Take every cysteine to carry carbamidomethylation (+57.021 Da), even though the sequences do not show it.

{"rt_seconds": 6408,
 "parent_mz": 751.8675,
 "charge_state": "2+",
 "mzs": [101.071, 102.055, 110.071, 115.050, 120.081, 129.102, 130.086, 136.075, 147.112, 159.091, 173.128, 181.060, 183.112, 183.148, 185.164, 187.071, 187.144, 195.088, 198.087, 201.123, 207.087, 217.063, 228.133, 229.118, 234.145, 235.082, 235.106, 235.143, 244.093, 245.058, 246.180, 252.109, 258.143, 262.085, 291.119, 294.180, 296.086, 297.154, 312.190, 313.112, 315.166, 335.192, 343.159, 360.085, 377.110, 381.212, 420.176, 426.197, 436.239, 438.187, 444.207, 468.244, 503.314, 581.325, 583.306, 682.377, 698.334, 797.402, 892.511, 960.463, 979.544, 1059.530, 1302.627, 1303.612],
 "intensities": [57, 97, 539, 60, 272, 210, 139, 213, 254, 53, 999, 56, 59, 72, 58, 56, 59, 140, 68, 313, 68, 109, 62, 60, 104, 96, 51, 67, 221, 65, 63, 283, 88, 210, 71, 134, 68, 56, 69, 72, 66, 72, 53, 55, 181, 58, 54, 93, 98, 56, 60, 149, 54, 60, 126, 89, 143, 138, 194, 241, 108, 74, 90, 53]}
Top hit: M(+15.99)NDFSPITISSFK
Conf.: secure, 99%
PTMs: oxidation on M1 | Elemental formula: C67H103N15O22S | Calculated monoisotopic mass: 1501.7123 Da | Precursor error: +5.4 ppm | Backbone bonds with an ion: 10 of 12 | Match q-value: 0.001 | Order taken from the database: M1-N2, P6-I7
Labelled peaks: 147.11 (y1), 294.18 (y2), 381.21 (y3), 468.24 (y4), 581.33 (y5), 682.38 (y6), 892.51 (y8), 979.54 (y9), 262.09 (b2), 377.11 (b3), 129.10 (y1-H2O), 130.09 (y1-NH3), 198.09 (b2-CH4SO), 245.06 (b2-NH3), 313.11 (b3-CH4SO), 360.09 (b3-NH3), 312.19 (internal PIT), 120.08 (immonium F)

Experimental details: Protein cleavage by trypsin. Instrument and fragmentation method: Q Exactive, HCD.